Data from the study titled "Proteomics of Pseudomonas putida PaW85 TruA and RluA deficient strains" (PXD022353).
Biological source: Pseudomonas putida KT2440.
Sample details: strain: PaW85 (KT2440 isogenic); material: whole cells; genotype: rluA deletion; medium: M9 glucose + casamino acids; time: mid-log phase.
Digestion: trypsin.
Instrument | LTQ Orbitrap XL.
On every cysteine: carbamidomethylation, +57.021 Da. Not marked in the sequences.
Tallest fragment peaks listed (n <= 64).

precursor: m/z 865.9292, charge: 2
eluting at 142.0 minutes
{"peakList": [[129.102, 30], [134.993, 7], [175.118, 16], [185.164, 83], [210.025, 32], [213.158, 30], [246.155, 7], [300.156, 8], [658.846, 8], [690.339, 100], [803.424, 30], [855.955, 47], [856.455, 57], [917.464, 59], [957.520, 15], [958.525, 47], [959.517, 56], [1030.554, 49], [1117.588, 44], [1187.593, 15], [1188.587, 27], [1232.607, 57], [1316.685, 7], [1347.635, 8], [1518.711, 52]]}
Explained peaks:
y1 +R 175.118
y2 +A 246.155
y6 690.339
y7 +I 803.424
y8 +N 917.464
y9 +L 1030.554
y10 +S 1117.588
y11 +N(deam) 1232.607
y12 +D 1347.635
y14 +GN 1518.711
b2 +LV 213.158
a2 185.164
Peptide matches: {"LVGNDN(deam)SLNISDEIAR": 0.99}
Elemental formula: C71H119N21O29
Calculated mass: 1729.8483 Da
Mass error: -2.5 ppm
Protein's organism: Pseudomonas putida
Precursor neutral mass: 1729.844 Da
Order not fixed by the main ion series: L1-V2, G3-N4, S11-I14